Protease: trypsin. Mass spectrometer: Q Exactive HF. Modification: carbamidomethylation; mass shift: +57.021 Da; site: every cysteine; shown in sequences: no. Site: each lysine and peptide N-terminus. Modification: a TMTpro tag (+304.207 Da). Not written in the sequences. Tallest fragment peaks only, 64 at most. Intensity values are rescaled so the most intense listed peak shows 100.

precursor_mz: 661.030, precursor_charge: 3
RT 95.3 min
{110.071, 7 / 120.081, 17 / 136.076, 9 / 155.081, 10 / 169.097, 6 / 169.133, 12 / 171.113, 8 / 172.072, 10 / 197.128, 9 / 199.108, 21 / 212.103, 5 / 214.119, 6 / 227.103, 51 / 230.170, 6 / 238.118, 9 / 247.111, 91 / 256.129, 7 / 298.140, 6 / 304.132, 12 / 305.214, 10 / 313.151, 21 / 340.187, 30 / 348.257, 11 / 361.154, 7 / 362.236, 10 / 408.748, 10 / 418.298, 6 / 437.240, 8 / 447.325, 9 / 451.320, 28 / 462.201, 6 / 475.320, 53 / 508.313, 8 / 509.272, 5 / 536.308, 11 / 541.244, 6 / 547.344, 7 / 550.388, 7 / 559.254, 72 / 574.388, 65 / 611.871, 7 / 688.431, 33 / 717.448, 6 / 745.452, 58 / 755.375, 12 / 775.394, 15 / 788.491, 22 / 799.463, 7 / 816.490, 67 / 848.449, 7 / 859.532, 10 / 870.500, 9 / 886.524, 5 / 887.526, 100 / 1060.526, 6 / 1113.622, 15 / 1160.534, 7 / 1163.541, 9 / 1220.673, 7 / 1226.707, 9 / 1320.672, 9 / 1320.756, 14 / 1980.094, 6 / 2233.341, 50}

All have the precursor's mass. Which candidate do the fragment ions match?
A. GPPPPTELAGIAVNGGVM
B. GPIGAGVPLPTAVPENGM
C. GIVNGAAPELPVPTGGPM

C, namely GIVNGAAPELPVPTGGPM. b and y ions matched in the spectrum: 1 for A, 1 for B and 15 for C.

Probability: 0.99
Fragment matches: {"b7+": 887.526, "y2+": 247.111, "y6+": 559.254, "b6+": 816.490, "b3+": 574.388, "b5+": 745.452, "b2+": 475.320, "int(PE)": 227.103, "b4+": 688.431, "int(PEL)": 340.187, "a6+": 788.491, "int(PTGG)": 313.151, "int(PT)": 199.108, "b9+": 1113.622, "int(PV-CO)": 169.133, "y3+": 304.132, "y8+": 755.375, "int(PELPV)": 536.308, "int(NG)": 172.072, "b1+": 362.236, "whole tag": 305.214, "int(GP)": 155.081, "a7+": 859.532, "b7-NH3+": 870.500, "int(PV)": 197.128, "int(PTG-H2O)": 238.118, "b10+": 1226.707, "a2+": 447.325, "int(PT-CO)": 171.113, "int(PELP)": 437.240, "y4+": 361.154, "int(PTG)": 256.129, "b6-NH3+": 799.463, "int(AP)": 169.097, "y5+": 462.201, "int(VN)": 214.119, "int(APE)": 298.140, "y6-H2O+": 541.244, "int(GGP)": 212.103, "int(PVPTGG)": 509.272}